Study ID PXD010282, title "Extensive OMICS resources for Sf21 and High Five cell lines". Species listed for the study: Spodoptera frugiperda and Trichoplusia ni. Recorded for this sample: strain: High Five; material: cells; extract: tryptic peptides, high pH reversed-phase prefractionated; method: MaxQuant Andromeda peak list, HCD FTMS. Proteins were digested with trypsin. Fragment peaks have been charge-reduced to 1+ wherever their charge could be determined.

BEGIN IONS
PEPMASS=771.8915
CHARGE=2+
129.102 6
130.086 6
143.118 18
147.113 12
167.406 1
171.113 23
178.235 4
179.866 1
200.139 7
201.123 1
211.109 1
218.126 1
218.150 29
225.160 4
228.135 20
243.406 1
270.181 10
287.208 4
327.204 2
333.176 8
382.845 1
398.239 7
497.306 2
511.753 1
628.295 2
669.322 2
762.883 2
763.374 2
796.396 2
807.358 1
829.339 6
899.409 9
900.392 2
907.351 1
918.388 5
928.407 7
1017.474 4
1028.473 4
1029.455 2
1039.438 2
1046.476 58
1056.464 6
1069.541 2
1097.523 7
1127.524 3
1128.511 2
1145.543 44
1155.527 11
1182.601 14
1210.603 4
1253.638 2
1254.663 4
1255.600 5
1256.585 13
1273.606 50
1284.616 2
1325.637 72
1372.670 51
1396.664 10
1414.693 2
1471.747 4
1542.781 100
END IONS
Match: AVVQVFEGTSGIDAK, carrying a sodium ion in place of a proton (+21.982 Da) at an undetermined site
Confidence in the match: highly likely
Explained peaks: 147.113 = y1+ | 218.150 = y2+ | 333.176 = y3+ | 899.409 = y9+ | 1046.476 = y10+ | 1145.543 = y11+ | 1273.606 = y12+ | 1372.670 = y13+ | 1471.747 = y14+ | 171.113 = b2+ | 270.181 = b3+ | 398.239 = b4+ | 497.306 = b5+ | 1097.523 = b11+ | 1210.603 = b12+ | 1325.637 = b13+ | 1396.664 = b14+ | 129.102 = y1-H2O+ | 130.086 = y1-NH3+ | 200.139 = y2-H2O+ | 201.123 = y2-NH3+ | 1028.473 = y10-H2O+ | 1029.455 = y10-NH3+ | 1127.524 = y11-H2O+ | 1128.511 = y11-NH3+ | 1255.600 = y12-H2O+ | 1256.585 = y12-NH3+ | 628.295 = y12-H2O++ | 143.118 = a2+ | 762.883 = precursor-H2O++ | 763.374 = precursor-NH3++ | 1542.781 = precursor+ | 228.135 = internal VQ | 327.204 = internal VVQ